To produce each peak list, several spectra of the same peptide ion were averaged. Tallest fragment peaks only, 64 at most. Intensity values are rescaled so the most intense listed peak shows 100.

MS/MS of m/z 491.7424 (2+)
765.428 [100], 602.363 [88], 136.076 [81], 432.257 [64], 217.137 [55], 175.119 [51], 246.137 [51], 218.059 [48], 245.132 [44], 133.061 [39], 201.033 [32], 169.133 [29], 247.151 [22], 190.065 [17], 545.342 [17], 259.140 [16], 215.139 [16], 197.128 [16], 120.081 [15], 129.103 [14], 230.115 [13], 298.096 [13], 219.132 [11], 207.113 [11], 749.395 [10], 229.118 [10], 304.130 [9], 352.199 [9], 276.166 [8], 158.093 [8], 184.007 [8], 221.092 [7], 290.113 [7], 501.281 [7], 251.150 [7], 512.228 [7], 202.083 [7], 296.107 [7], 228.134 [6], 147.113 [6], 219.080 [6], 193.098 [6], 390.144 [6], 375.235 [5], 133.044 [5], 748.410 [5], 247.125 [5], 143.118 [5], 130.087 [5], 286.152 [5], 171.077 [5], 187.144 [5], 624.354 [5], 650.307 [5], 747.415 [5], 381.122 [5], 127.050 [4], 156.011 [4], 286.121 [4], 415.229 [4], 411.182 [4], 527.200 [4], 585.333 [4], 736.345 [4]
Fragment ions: 175.119 is y1 +R; 276.166 is y2 +T; 375.235 is y3 +V; 432.257 is y4 +G; 545.342 is y5 +I; 602.363 is y6 +G; 765.428 is y7 +Y; 218.059 is b2 +GC[Carbamidomethyl]; 381.122 is b3 +Y; 158.093 is y1-NH3; 259.140 is y2-NH3; 415.229 is y4-NH3; 585.333 is y6-NH3; 747.415 is y7-H2O; 190.065 is a2; 193.098 is internal YG-CO; 221.092 is internal YG; 228.134 is internal GIG; 133.044 is imm. C(cam); 136.076 is imm. Y
Proposed peptide: GC[Carbamidomethyl]YGIGVTR - almost certain
Calculated mass: 981.4702 Da | Explained intensity: 50% | Bonds covered: 7 of 8 | Protein: Proline--tRNA ligase (proS, P16659) | Residues: 442-450 | Taxon: Escherichia coli

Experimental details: The sample was obtained from Escherichia coli. The data were collected using HCD fragmentation.